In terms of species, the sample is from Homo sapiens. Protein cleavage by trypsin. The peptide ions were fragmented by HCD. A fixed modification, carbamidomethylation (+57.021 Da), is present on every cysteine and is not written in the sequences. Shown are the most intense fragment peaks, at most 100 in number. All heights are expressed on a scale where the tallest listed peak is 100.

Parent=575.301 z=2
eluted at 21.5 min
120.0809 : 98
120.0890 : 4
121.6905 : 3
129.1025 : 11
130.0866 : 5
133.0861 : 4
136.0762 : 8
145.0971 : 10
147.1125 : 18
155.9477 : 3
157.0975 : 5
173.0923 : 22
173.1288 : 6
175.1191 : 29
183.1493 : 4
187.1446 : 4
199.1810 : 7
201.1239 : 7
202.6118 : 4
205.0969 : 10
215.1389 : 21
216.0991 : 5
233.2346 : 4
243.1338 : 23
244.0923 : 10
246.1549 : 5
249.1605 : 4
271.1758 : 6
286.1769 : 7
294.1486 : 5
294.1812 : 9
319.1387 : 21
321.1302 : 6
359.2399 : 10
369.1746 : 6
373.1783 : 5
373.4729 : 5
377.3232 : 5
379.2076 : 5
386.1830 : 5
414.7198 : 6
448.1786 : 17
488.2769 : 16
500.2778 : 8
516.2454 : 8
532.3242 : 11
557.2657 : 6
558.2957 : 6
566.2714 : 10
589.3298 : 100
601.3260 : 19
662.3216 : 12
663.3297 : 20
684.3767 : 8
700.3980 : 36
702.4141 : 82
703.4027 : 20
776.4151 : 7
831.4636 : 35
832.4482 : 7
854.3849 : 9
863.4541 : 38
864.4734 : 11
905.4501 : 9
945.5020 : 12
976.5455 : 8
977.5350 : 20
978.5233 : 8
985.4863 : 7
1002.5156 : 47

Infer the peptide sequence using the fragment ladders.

The precursor, m/z 575.301 with charge state 2+, has neutral mass 1148.587 Da.

y ladder, starting at 19.018 for water plus a proton, read from the C-terminus:
y1 175.1191: +156.1013 = R
y2 246.1549: +71.0358 = A
y3 359.2399: +113.0850 = L/I
y4 488.2769: +129.0370 = a mass that would fit E
y5 589.3298: +101.0529 = T
y6 702.4141: +113.0843 = L/I
y7 831.4636: +129.0495 = E
y8 945.5020: +114.0384 = N
y9 1002.5156: +57.0136 = G
Beyond the last y ion, up to the whole peptide (MH+): 147.08 = F

For the b series, read from the N-terminus and start from a proton (1.007):
b2 205.0969: +204.0896 = tentatively F + G, order unknown
b3 319.1387: +114.0418 = N
b4 448.1786: +129.0399 = E
b6 662.3216: +214.1430 = tentatively L/I + T, order unknown

These steps get as far as FGNELT(129.0370 Da)LAR, leaving the gaps open. Read L as L or I.

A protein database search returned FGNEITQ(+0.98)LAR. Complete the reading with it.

Q(+0.98) weighs 129.043, for the gap of 129.0370.
Total: 1148.583 Da calculated, 1148.587 Da from the precursor.

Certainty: confident, 99%
Peaks accounted for: 120.0809 [imm. F], 175.1191 [y1], 187.1446 [int IT-CO], 205.0969 [b2], 215.1389 [int IT], 216.0991 [int NE-CO], 243.1338 [int EI], 244.0923 [int NE], 246.1549 [y2], 319.1387 [b3], 359.2399 [y3], 448.1786 [b4], 488.2769 [y4], 589.3298 [y5], 662.3216 [b6], 702.4141 [y6], 831.4636 [y7], 945.5020 [y8], 985.4863 [y9-NH3], 1002.5156 [y9]